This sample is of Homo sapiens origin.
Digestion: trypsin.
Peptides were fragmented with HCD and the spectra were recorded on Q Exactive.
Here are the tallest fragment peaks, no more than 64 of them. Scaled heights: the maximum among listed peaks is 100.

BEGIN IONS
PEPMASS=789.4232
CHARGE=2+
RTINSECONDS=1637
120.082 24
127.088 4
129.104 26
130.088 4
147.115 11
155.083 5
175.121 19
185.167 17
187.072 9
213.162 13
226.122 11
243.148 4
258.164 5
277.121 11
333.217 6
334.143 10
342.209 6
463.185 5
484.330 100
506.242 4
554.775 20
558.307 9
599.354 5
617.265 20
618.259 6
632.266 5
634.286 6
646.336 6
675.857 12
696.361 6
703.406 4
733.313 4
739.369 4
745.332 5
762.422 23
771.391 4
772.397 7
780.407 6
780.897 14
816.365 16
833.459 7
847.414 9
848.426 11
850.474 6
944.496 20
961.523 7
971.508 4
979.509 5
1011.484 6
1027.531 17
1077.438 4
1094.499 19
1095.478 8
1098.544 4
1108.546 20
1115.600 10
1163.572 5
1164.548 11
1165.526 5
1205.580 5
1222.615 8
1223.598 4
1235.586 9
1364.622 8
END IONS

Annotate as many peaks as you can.
  147.115 y1 +K
  333.217 y3 +SV
  703.406 y7
  850.474 y8 +F
  1222.615 y11 +QDE
  675.857 y12²⁺ +K
  129.104 y1-H2O
  130.088 y1-NH3
  1205.580 y11-NH3
  120.082 Imm-F

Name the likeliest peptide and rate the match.
LNKQDEFGALESVK
Conf.: confident, 99%

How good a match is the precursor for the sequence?
The calculated m/z equals 789.4121; accordingly, the error equals +14.0 ppm.